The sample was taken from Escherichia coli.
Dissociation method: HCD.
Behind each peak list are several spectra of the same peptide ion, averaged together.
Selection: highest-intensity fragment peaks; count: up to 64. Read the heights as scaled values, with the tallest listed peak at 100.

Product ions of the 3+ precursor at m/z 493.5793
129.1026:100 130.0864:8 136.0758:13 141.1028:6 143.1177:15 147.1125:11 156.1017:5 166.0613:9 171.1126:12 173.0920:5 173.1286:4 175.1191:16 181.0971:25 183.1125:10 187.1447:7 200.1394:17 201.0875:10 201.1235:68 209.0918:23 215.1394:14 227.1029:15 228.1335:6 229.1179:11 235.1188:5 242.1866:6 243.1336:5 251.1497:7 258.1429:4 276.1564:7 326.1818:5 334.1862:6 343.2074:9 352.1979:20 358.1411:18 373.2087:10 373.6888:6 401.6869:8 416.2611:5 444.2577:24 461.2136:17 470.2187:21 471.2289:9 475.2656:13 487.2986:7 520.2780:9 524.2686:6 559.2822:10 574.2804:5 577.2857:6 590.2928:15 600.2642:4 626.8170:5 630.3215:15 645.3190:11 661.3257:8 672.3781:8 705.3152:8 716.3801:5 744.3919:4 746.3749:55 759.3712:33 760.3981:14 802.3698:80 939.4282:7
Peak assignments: y1 (175.1191) | b2-H2O (209.0918) | b2 (227.1029) | TIH-H2O internal (334.1862) | TIH internal (352.1979) | y7++ (401.6869) | y8-H2O++ (461.2136) | y8++ (470.2187) | y4 (475.2656) | y10++ (577.2857) | y5 (590.2928) | y11++ (626.8170) | y6 (705.3152) | y7 (802.3698) | y8 (939.4282)
Interpretation: EPVTIHPDDAQTR (confident, 99%)
PTMs: none; Molecular formula: C62H99N19O23; Explained intensity: 28%; Bonds covered: 8 of 12; Order not fixed by the main ion series: E1-P2, T4-I5, A10-T12